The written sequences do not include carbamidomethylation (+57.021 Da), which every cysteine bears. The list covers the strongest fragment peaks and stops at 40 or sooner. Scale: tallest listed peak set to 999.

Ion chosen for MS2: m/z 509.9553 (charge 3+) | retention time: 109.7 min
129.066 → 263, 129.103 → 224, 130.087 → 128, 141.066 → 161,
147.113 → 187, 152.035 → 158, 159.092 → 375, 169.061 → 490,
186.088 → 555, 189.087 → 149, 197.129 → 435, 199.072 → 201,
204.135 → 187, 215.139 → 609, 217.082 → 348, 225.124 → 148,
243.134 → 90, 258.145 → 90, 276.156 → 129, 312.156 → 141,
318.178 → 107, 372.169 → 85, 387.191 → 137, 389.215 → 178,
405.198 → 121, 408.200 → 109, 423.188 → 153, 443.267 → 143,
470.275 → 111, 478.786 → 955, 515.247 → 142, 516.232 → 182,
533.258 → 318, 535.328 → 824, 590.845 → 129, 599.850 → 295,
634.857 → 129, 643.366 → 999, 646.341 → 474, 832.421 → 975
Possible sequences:
  ELSEIAQRIVANGK	99%
Mods: none
Molecular formula: C65H114N20O22
Mass error: +1.6 ppm
Explained intensity: 59%
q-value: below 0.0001
Protein's organism: Mus musculus
Fragment annotation:
129.066 → 263 [?], 129.103 → 224 [y1-H2O+], 130.087 → 128 [y1-NH3+], 141.066 → 161 [?],
147.113 → 187 [y1+], 152.035 → 158 [?], 159.092 → 375 [?], 169.061 → 490 [?],
186.088 → 555 [internal AN], 189.087 → 149 [internal SE-CO], 197.129 → 435 [?], 199.072 → 201 [internal SE-H2O],
204.135 → 187 [y2+], 215.139 → 609 [a2+], 217.082 → 348 [internal SE], 225.124 → 148 [b2-H2O+],
243.134 → 90 [b2+], 258.145 → 90 [?], 276.156 → 129 [?], 312.156 → 141 [b3-H2O+],
318.178 → 107 [y3+], 372.169 → 85 [?], 387.191 → 137 [?], 389.215 → 178 [y4+],
405.198 → 121 [?], 408.200 → 109 [?], 423.188 → 153 [?], 443.267 → 143 [y8++],
470.275 → 111 [y9-NH3++], 478.786 → 955 [y9++], 515.247 → 142 [?], 516.232 → 182 [?],
533.258 → 318 [?], 535.328 → 824 [y10++], 590.845 → 129 [y11-H2O++], 599.850 → 295 [y11++],
634.857 → 129 [y12-NH3++], 643.366 → 999 [y12++], 646.341 → 474 [?], 832.421 → 975 [?]

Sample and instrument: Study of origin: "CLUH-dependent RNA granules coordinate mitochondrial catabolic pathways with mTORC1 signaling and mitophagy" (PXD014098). Species: Mus musculus. Sample conditions: material: primary hepatocytes; genotype: liver-specific Cluh knockout. Enzymatic digestion was performed using trypsin. Fragmentation by HCD; spectra measured on Q Exactive.